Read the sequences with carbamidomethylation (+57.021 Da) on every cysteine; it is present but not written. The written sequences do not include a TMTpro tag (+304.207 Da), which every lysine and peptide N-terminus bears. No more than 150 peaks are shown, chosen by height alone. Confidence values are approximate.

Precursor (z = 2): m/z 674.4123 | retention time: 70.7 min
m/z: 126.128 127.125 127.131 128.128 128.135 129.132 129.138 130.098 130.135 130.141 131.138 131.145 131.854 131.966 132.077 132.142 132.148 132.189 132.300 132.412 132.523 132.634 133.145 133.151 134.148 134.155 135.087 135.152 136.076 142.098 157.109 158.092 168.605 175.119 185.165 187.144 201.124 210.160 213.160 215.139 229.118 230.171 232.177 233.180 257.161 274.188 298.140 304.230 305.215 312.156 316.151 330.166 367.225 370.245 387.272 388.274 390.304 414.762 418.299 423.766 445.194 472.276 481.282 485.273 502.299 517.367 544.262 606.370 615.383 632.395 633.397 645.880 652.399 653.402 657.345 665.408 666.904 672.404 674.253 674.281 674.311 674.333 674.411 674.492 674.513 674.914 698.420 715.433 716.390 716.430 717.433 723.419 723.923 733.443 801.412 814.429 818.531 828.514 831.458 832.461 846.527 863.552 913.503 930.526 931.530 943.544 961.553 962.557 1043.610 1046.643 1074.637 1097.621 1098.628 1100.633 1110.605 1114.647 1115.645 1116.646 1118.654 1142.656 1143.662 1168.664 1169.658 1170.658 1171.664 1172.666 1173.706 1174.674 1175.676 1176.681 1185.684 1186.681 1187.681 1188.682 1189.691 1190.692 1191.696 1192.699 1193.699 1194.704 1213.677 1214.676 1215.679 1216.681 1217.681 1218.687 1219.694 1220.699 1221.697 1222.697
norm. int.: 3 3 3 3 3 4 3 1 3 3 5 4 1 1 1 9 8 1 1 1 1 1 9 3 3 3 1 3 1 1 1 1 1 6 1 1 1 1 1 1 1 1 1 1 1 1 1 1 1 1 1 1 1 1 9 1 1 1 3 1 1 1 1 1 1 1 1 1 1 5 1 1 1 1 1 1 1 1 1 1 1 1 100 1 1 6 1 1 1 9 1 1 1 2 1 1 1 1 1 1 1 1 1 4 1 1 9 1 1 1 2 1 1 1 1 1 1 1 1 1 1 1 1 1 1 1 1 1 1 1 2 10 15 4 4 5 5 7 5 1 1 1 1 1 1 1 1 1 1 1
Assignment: IVDTIDIVR - 0.99
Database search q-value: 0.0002; Protein: Membrane-associated phosphatidylinositol transfer protein 1 (Pitpnm1, O35954); Position in protein: 137-145; Protein's organism: Mus musculus; Neutral mass: 1346.810 Da; Order taken from the database: none
Matched peaks: reporter at 126.13 | reporter at 127.13 | reporter at 127.13 | reporter at 128.13 | reporter at 128.14 | reporter at 129.13 | reporter at 129.14 | reporter at 130.14 | reporter at 130.14 | reporter at 131.14 | reporter at 131.15 | reporter at 132.14 | reporter at 132.15 | reporter at 133.15 | reporter at 133.15 | reporter at 134.15 | reporter at 134.16 | reporter at 135.15 | y1-18 at 157.11 | y1-17 at 158.09 | y1 at 175.12 | internal-IV-28 at 185.17 | internal-TI-28 at 187.14 | internal-ID-28 at 201.12 | internal-IV at 213.16 | internal-TI at 215.14 | internal-ID at 229.12 | y2-17 at 257.16 | y2 at 274.19 | internal-VDT-18 at 298.14 | tag ion at 305.22 | internal-DTI-18 at 312.16 | internal-VDT at 316.15 | internal-DTI at 330.17 | y3-17 at 370.25 | y3 at 387.27 | y3 isotope at 388.27 | a1 at 390.30 | b1 at 418.30 | internal-DTID at 445.19 | y4-17 at 485.27 | y4 at 502.30 | b2 at 517.37 | y5 at 615.38 | b3 at 632.40 | b3 isotope at 633.40 | prec-18^2 at 665.41 | prec^2 at 674.41 | prec^2 isotope at 674.91 | y6-18 at 698.42 | b4-18 at 715.43 | y6 at 716.43 | y6 isotope at 717.43 | b4 at 733.44 | y7-17 at 814.43 | a5 at 818.53 | b5-18 at 828.51 | y7 at 831.46 | y7 isotope at 832.46 | b5 at 846.53 | y8-17 at 913.50 | y8 at 930.53 | y8 isotope at 931.53 | b6-18 at 943.54 | b6 at 961.55 | b6 isotope at 962.56 | a7 at 1046.64 | b7 at 1074.64 | b8 at 1173.71

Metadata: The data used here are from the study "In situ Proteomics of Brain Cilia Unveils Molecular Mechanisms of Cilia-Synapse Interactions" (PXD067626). The analysed material came from Mus musculus. Conditions of this sample: extract: streptavidin-enriched biotinylated proteins; fraction: fraction 5. Proteins were proteolysed with trypsin. Fragmented by HCD.